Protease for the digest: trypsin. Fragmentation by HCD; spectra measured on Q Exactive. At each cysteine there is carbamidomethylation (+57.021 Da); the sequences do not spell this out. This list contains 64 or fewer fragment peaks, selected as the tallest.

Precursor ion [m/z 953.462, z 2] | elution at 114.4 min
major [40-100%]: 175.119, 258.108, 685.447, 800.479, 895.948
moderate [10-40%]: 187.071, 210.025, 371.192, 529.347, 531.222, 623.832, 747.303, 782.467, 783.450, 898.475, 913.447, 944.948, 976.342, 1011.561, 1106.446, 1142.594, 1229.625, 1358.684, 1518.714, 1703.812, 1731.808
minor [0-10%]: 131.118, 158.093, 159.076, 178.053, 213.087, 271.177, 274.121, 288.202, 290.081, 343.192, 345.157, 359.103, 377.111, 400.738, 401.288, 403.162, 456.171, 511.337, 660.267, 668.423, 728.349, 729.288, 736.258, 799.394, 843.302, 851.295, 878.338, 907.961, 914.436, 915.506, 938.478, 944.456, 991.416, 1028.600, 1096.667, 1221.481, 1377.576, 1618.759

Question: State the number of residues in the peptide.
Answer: Residue count: 16.

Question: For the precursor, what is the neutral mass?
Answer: It comes to 1904.909 Da, via (m/z − 1.00728) × 2.

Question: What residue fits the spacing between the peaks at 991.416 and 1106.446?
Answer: Spacing 115.030 -> aspartate (D), residue mass 115.027.

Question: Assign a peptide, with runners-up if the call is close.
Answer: DAALCESMLDDRQLLR
ID confidence: confident
Not ruled out: -

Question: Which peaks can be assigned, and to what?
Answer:
158.093 → y1-NH3
159.076 → a2
175.119 → y1
187.071 → b2
258.108 → b3
271.177 → y2-NH3
274.121 → internal LC
288.202 → y2
290.081 → internal CE
345.157 → internal ALC
359.103 → internal CES-H2O
371.192 → b4
377.111 → internal CES
401.288 → y3
403.162 → internal LCE
511.337 → y4-H2O
529.347 → y4
531.222 → b5
623.832 → y10++
660.267 → b6
668.423 → y5-NH3
685.447 → y5
729.288 → b7-H2O
747.303 → b7
782.467 → y6-H2O
783.450 → y6-NH3
800.479 → y6
878.338 → b8
895.948 → y15++
898.475 → y7-NH3
915.506 → y7
944.456 → precursor-H2O++
944.948 → precursor-NH3++
991.416 → b9
1011.561 → y8-NH3
1106.446 → b10
1142.594 → y9-NH3
1221.481 → b11
1229.625 → y10-NH3
1358.684 → y11-NH3
1377.576 → b12
1518.714 → y12-NH3
1703.812 → a15
1731.808 → b15

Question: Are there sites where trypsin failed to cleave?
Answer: The number of missed sites is 1: after R12.

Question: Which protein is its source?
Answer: Uncharacterized protein (LtaPh_2706400, A0A640KK59, Leishmania tarentolae), residues 414 to 429.

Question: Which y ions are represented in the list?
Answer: y1, y2, y3, y4, y5, y6, y7, y10 and y15.

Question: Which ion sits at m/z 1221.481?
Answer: At m/z 1221.481 the ion is b11, which denotes the first 11 residues (DAALCESMLDD), charge 1+.